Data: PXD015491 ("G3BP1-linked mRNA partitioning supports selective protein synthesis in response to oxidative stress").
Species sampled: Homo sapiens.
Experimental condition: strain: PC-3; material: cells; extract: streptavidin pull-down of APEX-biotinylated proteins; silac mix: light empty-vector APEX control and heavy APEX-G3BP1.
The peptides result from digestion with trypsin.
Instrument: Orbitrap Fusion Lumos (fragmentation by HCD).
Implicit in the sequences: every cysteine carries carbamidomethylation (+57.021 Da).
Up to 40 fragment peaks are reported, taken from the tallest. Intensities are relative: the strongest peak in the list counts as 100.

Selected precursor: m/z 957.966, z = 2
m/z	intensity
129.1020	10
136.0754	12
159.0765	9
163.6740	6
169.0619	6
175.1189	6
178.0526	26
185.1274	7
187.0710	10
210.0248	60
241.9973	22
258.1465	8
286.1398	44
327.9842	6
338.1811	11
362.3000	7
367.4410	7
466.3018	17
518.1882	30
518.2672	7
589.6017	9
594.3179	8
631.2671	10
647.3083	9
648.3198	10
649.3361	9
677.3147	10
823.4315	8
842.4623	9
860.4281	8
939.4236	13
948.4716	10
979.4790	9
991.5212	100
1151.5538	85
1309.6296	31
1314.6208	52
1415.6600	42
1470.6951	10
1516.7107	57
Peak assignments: 185.13 -> y1 +R(+10.01), 466.30 -> y4 +PIA, 823.43 -> y7 +NNE, 991.52 -> y9 +PA, 1151.55 -> y10 +C, 1314.62 -> y11 +Y, 1415.66 -> y12 +T, 1516.71 -> y13 +T, 187.07 -> b2 +GE, 286.14 -> b3 +V, 169.06 -> b2-H2O, 159.08 -> a2, 258.15 -> a3, 136.08 -> immonium Y
Assignment: GEVITTYCPANNEPIAR(+10.01) (confidence 0.99)
Chemical formula: C75[13C]6H129N19[15N]4O28S | Species: Homo sapiens | Measured neutral mass: 1913.917 Da | Stretches of unproven order: G1-E2, P9-A10, N11-E13, P14-A16